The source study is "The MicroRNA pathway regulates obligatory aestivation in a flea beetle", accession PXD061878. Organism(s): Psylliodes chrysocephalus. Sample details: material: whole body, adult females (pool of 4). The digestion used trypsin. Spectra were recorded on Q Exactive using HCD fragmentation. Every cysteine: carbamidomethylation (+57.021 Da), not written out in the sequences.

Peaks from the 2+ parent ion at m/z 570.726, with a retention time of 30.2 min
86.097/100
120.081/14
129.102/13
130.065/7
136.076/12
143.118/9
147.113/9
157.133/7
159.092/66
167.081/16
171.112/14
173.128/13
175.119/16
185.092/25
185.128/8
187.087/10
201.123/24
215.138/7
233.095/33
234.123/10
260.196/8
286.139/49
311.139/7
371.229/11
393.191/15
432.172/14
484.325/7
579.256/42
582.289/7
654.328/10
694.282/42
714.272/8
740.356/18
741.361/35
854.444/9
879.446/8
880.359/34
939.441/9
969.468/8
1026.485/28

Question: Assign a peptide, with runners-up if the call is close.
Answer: EMWDGESMR
Est. probability: 99%
Lower-ranked matches: none found

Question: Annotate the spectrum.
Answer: immonium W at 159.092, y1+ at 175.119, a2+ at 233.095, y3+ at 393.191, y7-NH3++ at 432.172, y5+ at 579.256, y6+ at 694.282, y7+ at 880.359

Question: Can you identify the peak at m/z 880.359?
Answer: The peak at m/z 880.359 is y7+: the last 7 residues (WDGESMR), charge 1+.

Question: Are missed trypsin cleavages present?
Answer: Zero.

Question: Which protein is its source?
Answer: C2H2-type domain-containing protein (PSYICH_LOCUS9423, A0A9P0CY45), residues 198 to 206.